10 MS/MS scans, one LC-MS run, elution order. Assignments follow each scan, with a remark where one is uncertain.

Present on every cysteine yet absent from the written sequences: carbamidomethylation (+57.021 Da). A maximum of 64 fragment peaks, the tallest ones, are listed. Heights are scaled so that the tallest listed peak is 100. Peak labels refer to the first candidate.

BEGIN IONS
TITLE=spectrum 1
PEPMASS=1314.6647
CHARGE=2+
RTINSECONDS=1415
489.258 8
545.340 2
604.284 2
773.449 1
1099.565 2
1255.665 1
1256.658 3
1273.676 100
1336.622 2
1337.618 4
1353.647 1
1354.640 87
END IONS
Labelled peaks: -
Proposed sequence: no peptide assigned
Neutral mass: 2627.315 Da

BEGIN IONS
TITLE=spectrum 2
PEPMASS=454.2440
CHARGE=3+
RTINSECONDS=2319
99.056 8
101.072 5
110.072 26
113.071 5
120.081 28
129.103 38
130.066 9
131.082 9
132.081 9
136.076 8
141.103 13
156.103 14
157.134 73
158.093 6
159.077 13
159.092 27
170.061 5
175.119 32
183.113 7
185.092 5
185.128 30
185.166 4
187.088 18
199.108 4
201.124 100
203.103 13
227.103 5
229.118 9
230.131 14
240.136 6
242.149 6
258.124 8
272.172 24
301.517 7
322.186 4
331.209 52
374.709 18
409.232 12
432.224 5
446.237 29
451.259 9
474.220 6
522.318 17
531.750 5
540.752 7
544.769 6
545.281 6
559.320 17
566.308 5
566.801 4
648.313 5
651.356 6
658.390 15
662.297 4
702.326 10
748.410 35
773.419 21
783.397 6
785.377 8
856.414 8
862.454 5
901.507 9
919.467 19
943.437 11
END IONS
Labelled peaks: -
Proposed sequence: not identified
Neutral mass: 1359.710 Da

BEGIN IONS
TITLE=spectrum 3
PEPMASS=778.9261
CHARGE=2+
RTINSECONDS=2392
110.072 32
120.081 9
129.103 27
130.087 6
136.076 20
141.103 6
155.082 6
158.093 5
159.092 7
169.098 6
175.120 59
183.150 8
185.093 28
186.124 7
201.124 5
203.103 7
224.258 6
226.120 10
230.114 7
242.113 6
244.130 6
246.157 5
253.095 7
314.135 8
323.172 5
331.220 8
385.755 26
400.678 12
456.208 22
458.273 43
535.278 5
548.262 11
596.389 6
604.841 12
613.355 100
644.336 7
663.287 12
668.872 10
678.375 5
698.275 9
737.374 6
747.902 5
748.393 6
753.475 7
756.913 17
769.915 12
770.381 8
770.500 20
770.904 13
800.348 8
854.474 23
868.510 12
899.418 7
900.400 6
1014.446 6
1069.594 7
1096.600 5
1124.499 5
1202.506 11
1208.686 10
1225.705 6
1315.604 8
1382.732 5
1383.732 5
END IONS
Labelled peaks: -
Proposed sequence: no peptide assigned
Neutral mass: 1555.838 Da
Seems to contain ions of: WTLHGTGHMLGMDVHDCAAAR, 3+, precursor 779.36. Ions: 175.120 y1; 246.157 y2; 548.262 y5; 663.287 y6; 800.348 y7; 899.418 y8; 1014.446 y9; 1202.506 y11

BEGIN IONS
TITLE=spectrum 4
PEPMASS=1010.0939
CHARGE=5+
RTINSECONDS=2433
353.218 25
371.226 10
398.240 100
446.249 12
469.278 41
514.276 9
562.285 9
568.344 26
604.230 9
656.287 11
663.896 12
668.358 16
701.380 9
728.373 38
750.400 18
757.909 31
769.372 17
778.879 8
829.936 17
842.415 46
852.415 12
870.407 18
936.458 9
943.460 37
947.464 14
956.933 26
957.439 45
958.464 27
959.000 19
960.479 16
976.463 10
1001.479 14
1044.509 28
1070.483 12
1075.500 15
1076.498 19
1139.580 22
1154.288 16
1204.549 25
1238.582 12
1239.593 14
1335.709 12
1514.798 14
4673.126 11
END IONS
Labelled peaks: -
Proposed sequence: unknown
Neutral mass: 5045.433 Da

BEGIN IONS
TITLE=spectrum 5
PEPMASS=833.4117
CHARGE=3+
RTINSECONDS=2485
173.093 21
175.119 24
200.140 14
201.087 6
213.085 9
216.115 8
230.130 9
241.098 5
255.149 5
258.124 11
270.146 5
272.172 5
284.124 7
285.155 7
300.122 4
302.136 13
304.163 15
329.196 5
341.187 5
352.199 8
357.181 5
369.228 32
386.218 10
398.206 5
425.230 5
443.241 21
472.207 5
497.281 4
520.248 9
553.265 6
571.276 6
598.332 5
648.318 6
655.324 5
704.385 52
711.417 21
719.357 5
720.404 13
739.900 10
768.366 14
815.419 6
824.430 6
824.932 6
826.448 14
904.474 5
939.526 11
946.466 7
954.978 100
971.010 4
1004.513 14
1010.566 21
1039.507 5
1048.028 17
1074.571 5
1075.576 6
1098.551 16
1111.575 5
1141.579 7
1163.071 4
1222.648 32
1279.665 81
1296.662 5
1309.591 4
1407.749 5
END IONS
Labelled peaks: -
Proposed sequence: unknown
Neutral mass: 2497.213 Da
Seems to contain ions of: WAKGPDALDLTQPPR, 2+, precursor 832.94. Ions: 175.119 y1; 258.124 b2; 272.172 y2; 386.218 b3; 443.241 b4; 497.281 y4; 598.332 y5; 655.324 b6; 711.417 y6; 939.526 y8; 1010.566 y9; 1222.648 y11; 1279.665 y12; 1296.662 b12

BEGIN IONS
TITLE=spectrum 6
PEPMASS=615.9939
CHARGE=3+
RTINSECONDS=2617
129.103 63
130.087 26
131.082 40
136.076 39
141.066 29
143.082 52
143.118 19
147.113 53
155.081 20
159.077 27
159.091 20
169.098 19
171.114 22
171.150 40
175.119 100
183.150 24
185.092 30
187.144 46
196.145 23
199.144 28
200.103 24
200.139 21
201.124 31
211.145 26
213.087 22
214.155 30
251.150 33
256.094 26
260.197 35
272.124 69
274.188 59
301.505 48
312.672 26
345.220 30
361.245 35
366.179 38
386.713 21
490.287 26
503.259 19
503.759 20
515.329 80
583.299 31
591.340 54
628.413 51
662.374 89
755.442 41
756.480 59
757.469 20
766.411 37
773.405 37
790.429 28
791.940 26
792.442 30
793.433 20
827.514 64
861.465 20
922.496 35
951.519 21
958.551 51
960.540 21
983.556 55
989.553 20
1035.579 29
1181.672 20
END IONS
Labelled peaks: -
Proposed sequence: no peptide assigned
Neutral mass: 1844.960 Da

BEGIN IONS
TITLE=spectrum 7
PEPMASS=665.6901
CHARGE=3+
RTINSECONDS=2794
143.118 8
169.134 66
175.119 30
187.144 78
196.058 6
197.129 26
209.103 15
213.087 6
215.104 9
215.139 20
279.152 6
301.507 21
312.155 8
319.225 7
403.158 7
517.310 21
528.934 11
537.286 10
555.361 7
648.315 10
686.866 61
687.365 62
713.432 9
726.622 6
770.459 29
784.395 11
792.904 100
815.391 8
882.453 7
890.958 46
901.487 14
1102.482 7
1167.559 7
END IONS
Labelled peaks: 175.119 y1; 517.310 y5; 537.286 y10 2+; 686.866 y13 2+; 792.904 y15 2+; 890.958 y17 2+; 215.139 b2; 784.395 y15-NH3 2+; 882.453 y17-NH3 2+; 197.129 b2-H2O; 187.144 a2; 213.087 int(PD); 215.104 int(VD); 312.155 int(VPD); 687.365 y13 2+ iso1
Proposed sequence: TLPVPDGLEGERVDAAISR
Estimated probability: 90%
Also possible: none
Calculated monoisotopic mass: 1994.0433 Da; Bond coverage: 6 of 18; Source protein: Pseudouridine synthase (OGH68_09040, A0ABY6I3R6); Protein positions: 9-27; Neutral mass: 1994.048 Da; Stretches of unproven order: T1-L2, P3-V4, P5-D6, G7-E9, G10-D14, A15-S18

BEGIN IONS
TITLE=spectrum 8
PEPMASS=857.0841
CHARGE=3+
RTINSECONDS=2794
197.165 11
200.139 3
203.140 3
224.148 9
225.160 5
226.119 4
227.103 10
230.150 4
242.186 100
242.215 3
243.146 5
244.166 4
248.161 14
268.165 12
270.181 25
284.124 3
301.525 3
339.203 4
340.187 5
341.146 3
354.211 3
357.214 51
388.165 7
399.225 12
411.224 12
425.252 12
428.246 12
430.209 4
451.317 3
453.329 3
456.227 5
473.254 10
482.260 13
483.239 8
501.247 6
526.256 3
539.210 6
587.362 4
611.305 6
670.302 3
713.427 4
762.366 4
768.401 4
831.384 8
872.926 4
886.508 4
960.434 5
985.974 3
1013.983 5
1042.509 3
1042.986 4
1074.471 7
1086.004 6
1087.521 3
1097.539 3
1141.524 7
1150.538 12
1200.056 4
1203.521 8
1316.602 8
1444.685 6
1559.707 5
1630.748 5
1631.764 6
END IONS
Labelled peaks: -
Proposed sequence: unassigned
Neutral mass: 2568.230 Da

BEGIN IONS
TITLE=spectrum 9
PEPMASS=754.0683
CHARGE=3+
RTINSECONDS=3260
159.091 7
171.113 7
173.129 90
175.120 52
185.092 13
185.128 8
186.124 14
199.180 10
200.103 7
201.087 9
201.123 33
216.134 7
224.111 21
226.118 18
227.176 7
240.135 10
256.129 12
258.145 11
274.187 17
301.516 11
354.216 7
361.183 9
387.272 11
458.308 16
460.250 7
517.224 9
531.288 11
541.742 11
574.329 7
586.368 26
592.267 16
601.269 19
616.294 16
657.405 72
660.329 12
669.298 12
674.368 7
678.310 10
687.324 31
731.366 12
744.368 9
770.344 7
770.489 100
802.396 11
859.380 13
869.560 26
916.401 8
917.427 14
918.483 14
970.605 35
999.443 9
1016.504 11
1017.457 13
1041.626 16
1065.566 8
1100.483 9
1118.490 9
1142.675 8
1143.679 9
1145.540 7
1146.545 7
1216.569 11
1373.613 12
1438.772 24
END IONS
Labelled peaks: -
Proposed sequence: no confident match
Neutral mass: 2259.183 Da

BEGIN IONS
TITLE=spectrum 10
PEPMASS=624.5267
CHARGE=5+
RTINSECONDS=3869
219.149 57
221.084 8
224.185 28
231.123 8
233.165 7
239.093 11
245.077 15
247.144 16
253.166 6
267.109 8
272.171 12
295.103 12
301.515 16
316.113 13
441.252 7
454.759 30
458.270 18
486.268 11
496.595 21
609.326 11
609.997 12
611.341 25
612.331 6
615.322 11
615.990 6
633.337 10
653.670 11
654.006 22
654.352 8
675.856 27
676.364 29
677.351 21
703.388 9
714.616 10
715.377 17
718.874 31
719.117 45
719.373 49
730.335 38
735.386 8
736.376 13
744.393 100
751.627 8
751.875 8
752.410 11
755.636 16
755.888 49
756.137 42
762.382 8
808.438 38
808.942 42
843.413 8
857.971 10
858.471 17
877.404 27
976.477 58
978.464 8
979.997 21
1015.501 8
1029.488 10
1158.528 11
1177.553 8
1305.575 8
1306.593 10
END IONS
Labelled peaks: -
Proposed sequence: not identified
Neutral mass: 3117.597 Da

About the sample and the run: Sample species: Streptomyces peucetius subsp. caesius. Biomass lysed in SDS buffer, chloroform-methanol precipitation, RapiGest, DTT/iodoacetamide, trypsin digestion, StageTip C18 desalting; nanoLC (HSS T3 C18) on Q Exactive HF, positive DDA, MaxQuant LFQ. Proteolytic enzyme: trypsin. The spectra come from Q Exactive HF, and fragmentation was by HCD.